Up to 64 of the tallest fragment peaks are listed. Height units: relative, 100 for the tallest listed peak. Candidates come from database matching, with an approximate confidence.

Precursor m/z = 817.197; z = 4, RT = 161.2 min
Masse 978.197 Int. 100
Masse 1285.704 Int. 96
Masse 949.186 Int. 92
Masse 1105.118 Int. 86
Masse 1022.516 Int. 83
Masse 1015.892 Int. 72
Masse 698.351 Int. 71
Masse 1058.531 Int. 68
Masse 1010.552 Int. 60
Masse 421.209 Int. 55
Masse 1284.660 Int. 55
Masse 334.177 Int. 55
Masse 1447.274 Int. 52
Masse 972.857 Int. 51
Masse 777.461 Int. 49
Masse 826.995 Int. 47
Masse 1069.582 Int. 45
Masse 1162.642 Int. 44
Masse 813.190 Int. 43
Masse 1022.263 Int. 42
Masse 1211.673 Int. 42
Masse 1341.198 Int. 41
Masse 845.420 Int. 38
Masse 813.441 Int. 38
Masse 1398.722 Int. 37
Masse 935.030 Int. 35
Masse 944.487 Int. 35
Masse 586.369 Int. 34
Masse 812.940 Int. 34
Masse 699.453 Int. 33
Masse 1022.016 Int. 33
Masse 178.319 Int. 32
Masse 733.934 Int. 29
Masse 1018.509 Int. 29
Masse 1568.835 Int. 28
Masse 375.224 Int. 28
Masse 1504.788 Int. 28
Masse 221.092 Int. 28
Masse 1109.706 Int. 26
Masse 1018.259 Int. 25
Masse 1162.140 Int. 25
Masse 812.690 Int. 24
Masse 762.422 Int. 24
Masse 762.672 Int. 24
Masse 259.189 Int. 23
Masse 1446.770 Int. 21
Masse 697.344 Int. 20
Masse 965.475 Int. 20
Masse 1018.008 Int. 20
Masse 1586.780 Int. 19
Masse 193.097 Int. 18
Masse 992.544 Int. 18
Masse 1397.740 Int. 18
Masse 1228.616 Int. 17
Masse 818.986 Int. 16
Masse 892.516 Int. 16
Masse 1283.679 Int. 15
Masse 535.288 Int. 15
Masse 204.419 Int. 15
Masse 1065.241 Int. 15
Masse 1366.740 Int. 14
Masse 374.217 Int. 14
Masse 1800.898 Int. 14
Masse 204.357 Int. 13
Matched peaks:
  777.46 y14^2
  827.00 y15^2
  892.52 y16^2
  949.19 y25^3
  978.20 y26^3
  1015.89 y27^3
  259.19 z2
  374.22 z3
  586.37 z5
  699.45 z6
  1109.71 z10
  733.93 z13^2
  818.99 z15^2
  935.03 z17^2
  992.54 z18^2
  1105.12 z20^2
  1162.14 z21^2
  1211.67 z22^2
  1366.74 z24^2
  972.86 z26^3
  1010.55 z27^3
  221.09 b2
  334.18 b3
  421.21 b4
  535.29 c5
  698.35 c6
  845.42 c7
  944.49 c8
  1058.53 c9
  1283.68 c11
  1800.90 c16
  965.48 c17^2
  1022.02 c18^2
  1284.66 c23^2
  1341.20 c24^2
  1397.74 c25^2
  1447.27 c26^2
  1504.79 c27^2
  1568.84 c28^2
  375.22 z3+H
  697.34 c6-H
  193.10 a2
  812.69 prec-H2O^4
  812.94 prec-NH3^4
  813.19 prec-NH3^4 iso1
  813.44 prec-NH3^4 iso2
  1162.64 z21^2 iso1
Ranked matches: {"GYLSPYFVNKPDTMVAELDSPLILLVDKK": "90%"}
Formula: C152H241N33O44S; Matched intensity: 76%; Cleavages seen: 23 of 28; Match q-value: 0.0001

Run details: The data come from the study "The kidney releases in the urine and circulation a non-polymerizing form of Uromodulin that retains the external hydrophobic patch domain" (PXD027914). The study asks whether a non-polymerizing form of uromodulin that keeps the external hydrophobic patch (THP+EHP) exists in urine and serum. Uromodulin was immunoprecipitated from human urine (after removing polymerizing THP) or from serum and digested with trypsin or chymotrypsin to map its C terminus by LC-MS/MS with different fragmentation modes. Recorded for this sample: organism: Homo sapiens; method: Orbitrap Fusion Lumos, trypsin digest, EThcD. Proteolysis: trypsin. The peptide ions were fragmented by EThcD.